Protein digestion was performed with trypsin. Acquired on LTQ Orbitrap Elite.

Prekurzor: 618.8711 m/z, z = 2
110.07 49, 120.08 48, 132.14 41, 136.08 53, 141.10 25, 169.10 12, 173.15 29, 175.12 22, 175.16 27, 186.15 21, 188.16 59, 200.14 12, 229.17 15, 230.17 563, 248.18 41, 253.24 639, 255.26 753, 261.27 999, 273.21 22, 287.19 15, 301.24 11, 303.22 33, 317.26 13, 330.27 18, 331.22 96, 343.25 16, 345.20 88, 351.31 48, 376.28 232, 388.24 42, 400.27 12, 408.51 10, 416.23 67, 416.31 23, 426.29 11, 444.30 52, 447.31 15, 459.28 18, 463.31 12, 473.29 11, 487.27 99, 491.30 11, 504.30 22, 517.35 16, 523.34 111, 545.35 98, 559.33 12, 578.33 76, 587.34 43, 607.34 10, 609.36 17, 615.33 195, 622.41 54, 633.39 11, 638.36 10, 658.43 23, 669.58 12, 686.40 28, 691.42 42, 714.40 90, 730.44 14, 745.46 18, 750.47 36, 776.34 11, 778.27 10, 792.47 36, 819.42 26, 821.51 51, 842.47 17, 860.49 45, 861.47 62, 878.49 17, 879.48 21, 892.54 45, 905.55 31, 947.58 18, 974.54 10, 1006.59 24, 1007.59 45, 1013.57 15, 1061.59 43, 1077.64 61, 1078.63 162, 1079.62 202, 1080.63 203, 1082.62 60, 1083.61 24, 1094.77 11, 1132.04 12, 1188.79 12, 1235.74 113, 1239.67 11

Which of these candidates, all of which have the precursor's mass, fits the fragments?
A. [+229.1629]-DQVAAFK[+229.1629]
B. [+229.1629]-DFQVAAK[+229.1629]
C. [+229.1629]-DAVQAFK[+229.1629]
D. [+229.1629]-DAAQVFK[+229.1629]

The answer is D, [+229.1629]-DAAQVFK[+229.1629]. Matched b and y ions per candidate: 6 for A, 6 for B, 8 for C and 12 for D.

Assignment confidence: high
Peak assignments: whole tag at 230.17 | y1+ at 376.28 | b4+ at 615.33 | y2+ at 523.34 | b3+ at 487.27 | b5+ at 714.40 | b1+ at 345.20 | b2+ at 416.23 | b6+ at 861.47 | y3+ at 622.41 | y5+ at 821.51 | immonium F at 120.08 | y6+ at 892.54 | a4+ at 587.34 | a2+ at 388.24 | y4+ at 750.47 | a5+ at 686.40 | a3+ at 459.28